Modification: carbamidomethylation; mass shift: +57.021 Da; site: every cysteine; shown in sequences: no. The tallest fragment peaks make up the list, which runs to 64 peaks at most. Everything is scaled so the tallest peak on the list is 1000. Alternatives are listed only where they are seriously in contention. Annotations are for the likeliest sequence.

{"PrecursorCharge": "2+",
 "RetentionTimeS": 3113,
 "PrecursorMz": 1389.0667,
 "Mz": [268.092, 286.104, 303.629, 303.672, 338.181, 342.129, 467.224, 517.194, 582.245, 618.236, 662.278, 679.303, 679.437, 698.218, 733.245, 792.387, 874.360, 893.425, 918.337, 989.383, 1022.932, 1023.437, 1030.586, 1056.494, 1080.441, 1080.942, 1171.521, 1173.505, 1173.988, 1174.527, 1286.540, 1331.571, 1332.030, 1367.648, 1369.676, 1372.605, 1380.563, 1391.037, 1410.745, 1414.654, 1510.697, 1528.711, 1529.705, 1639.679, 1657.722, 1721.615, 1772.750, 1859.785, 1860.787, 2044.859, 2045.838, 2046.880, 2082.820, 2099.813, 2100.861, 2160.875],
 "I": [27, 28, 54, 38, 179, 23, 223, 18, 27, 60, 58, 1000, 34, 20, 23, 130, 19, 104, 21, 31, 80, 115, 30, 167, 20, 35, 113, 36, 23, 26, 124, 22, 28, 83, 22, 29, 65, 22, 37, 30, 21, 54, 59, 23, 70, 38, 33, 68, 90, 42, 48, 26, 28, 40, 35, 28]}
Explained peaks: y2 +YR 338.181, y3 +E 467.224, y4 +D 582.245, y5 +P 679.303, y6 +I 792.387, y7 +T 893.425, y8 +Y 1056.494, y9 +D 1171.521, y10 +D 1286.540, y11 +K 1414.654, y12 +N 1528.711, y13 +E 1657.722, y14 +D 1772.750, y15 +S 1859.785, y17 +GQ 2044.859, y17^2+ 1022.932, y18^2+ +D 1080.441, y23^2+ 1331.571, b6 618.236, b7 +D 733.245, b9 +GQ 918.337, b16 1721.615, y5-NH3 662.278, y12-H2O 1510.697, b3-H2O 286.104, precursor-NH3^2+ 1380.563, int(PDE) 342.129, y17^2+ isotope 1023.437, y18^2+ isotope 1080.942, y12 isotope 1529.705, y15 isotope 1860.787
Suggested sequence: DTSENADGQSDENKDDYTIPDEYR
Match confidence: 99%
Modifications: none
Elemental formula: C112H165N31O52
Calculated monoisotopic mass: 2776.1220 Da
Explained intensity: 79%

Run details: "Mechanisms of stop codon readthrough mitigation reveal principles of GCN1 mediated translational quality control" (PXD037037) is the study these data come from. The study covers Caenorhabditis elegans and Homo sapiens. The digestion used trypsin. MS2 spectra: HCD, acquired on Q Exactive HF.